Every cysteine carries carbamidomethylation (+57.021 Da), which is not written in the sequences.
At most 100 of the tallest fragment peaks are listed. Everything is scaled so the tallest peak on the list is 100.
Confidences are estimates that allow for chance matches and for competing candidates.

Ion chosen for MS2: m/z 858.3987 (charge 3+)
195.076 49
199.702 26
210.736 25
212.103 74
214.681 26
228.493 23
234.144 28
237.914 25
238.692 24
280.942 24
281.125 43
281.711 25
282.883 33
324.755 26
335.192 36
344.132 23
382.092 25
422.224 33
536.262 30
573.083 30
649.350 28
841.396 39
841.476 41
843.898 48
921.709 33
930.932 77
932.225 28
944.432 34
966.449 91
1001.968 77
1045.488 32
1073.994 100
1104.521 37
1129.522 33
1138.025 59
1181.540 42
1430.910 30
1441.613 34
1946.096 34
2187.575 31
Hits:
1. NPSQGSAASSPAEREPENDLNSTSK (secure)
Chemical formula: C102H165N33O45; Monoisotopic mass: 2572.1637 Da; Precursor error: +4.1 ppm; Share of listed intensity explained: 57%; Backbone bonds with an ion: 14 of 24; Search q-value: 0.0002; Protein match: RUN and FYVE domain containing 1 (RUFY1, A0A671U8R6); Residues: 127-151; Organism: Sparus aurata; Measured neutral mass: 2572.174 Da; Order not fixed by the main ion series: N1-P2, P11-E15, P16-D19, S24-K25
Peak identities: 1073.994: y21 2+, 966.449: y18 2+, 930.932: y17 2+, 1001.968: y19 2+, 212.103: b2, 1138.025: y22 2+, 195.076: b2-NH3, 843.898: y15 2+, 281.125: b3-H2O, 1181.540: y23 2+, 1104.521: y10, 335.192: y3, 422.224: y4, 1045.488: y20 2+, 536.262: y5, 649.350: y6, 234.144: y2

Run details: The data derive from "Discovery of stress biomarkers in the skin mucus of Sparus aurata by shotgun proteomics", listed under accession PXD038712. Organism: Sparus aurata. Recorded for this sample: material: skin mucus; treatment: hypoxia. Peptides were generated by digestion with trypsin. Spectra were acquired on Q Exactive.